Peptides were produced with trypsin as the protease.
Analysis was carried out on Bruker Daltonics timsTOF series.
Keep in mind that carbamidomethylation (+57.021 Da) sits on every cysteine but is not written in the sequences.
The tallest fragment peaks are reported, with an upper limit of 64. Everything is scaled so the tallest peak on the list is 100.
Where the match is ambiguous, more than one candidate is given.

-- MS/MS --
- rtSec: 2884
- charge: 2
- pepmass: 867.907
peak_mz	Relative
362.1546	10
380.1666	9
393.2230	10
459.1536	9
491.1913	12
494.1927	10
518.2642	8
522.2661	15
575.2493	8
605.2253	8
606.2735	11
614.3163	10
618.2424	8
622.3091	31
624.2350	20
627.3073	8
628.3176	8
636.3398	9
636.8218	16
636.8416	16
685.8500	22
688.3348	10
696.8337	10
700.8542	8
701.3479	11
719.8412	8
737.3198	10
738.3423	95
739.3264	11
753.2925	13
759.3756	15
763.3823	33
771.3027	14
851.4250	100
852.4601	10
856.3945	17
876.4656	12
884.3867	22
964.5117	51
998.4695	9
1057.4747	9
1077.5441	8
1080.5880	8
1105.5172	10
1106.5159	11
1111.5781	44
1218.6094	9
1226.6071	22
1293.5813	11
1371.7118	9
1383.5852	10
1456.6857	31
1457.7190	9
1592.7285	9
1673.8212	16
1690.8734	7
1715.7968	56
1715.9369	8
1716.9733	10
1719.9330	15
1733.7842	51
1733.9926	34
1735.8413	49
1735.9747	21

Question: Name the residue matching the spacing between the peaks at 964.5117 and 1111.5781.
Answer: Spacing 147.0664 -> phenylalanine (F), residue mass 147.0684.

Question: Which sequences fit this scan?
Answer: FMTEDFLLDTEFAR
Estimated confidence: firm, 99%

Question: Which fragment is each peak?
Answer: b3-H2O at 362.1546 | b3 at 380.1666 | y3 at 393.2230 | b4-H2O at 491.1913 | y4 at 522.2661 | b5 at 624.2350 | y12-H2O^2+ at 719.8412 | y6 at 738.3423 | b6-H2O at 753.2925 | b6 at 771.3027 | y7 at 851.4250 | a7 at 856.3945 | b7 at 884.3867 | y8 at 964.5117 | y9 at 1111.5781 | y10 at 1226.6071 | y12 at 1456.6857

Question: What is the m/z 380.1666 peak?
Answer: The signal at m/z 380.1666 corresponds to b3, namely the first 3 residues (FMT), charge 1+.

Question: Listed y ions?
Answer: y3, y4, y6, y7, y8, y9, y10 and y12.

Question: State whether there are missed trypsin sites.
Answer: None present.

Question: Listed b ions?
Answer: b3, b5, b6 and b7.